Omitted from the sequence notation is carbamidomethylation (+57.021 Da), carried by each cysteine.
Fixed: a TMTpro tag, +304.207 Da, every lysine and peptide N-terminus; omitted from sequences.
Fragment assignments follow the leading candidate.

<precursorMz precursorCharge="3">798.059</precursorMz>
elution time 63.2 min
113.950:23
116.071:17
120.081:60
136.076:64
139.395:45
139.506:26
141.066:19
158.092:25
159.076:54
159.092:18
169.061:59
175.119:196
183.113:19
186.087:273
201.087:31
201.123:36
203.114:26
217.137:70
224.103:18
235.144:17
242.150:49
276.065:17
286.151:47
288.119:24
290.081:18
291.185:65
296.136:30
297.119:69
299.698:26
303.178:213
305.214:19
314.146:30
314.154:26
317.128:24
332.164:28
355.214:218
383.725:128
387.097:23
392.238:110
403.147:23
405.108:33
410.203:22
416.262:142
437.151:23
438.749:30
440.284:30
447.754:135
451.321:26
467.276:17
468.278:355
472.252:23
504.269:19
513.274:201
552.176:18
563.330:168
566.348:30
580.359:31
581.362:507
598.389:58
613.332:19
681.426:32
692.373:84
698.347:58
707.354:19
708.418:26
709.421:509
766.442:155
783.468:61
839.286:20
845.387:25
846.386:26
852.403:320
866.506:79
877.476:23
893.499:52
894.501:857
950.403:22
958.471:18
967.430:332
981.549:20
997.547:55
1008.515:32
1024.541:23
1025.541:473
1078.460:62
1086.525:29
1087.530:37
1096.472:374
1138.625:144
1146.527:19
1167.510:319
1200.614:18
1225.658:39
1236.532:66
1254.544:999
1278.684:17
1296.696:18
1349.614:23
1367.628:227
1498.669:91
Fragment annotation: 175.119: y1, 303.178: y2, 416.262: y3, 563.330: y4, 692.373: y5, 852.403: y6, 967.430: y7, 1096.472: y8, 1167.510: y9, 1254.544: y10, 1367.628: y11, 1498.669: y12, 468.278: b1, 581.362: b2, 709.421: b3, 766.442: b4, 894.501: b5, 1025.541: b6, 1138.625: b7, 1225.658: b8, 1296.696: b9, 158.092: y1-17, 286.151: y2-17, 950.403: y7-17, 1078.460: y8-18, 1236.532: y10-18, 1349.614: y11-18, 877.476: b5-17, 1008.515: b6-17, 1278.684: b9-18, 440.284: a1, 681.426: a3, 866.506: a5, 997.547: a6, 141.066: internal SA-18, 159.076: internal SA, 183.113: internal IS-18, 186.087: internal QG, 201.087: internal AE, 201.123: internal IS, 242.150: internal LQ, 276.065: internal DC, 288.119: internal SAE, 290.081: internal CE, 314.146: internal QGQ, 314.154: internal MIS-18, 317.128: internal GQM, 332.164: internal MIS, 387.097: internal EDC-18, 403.147: internal SAED, 405.108: internal EDC, 437.151: internal CEF, 552.176: internal DCEF, 120.081: imm. F, 136.076: imm. Y, 305.214: whole tag
Likeliest peptide: YLQGQMISAEDCEFIQR - firm, 99%
Chemical formula: C97[13C]7H163N25[15N]2O33S2
Intensity explained: 80%
Cleavages seen: 16 of 16
Source protein: V-type proton ATPase subunit H (Atp6v1h, Q8BVE3)
Protein positions: 36-52
Species: Mus musculus
Precursor neutral mass: 2391.155 Da
Specificity: one end was not made by the enzyme
Residues whose order the peaks leave open: none

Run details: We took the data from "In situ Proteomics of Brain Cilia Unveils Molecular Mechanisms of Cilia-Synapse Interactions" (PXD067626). Species: Mus musculus. Experimental condition: extract: streptavidin-enriched biotinylated proteins. The peptides come from proteins digested with trypsin. Tandem mass spectra were obtained by HCD.